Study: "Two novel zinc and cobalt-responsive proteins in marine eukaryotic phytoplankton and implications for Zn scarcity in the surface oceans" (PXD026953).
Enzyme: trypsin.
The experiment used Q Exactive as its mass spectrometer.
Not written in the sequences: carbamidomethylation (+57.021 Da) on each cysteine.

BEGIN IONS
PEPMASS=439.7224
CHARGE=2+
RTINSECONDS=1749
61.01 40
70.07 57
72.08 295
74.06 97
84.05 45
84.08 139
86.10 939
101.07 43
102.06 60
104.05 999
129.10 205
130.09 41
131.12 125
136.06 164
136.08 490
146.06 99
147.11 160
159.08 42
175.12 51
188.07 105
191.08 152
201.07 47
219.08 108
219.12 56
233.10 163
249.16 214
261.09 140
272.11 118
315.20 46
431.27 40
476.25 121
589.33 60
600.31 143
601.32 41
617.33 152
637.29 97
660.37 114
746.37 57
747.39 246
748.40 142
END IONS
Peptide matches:
1. MSALSGGQK, 0.99
Mods: none; Formula: C35H63N11O13S; Backbone bonds with an ion: 4 of 8; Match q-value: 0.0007; Neutral mass: 877.430 Da
Interpreted peaks:
147.11,y1
476.25,y5
589.33,y6
660.37,y7
219.08,b2
129.10,y1-H2O
130.09,y1-NH3
201.07,b2-H2O
272.11,b3-H2O
191.08,a2
159.08,int SA
84.05,Imm-Q-NH3
84.08,Imm-K-NH3
86.10,Imm-L/I
101.07,Imm-Q
104.05,Imm-M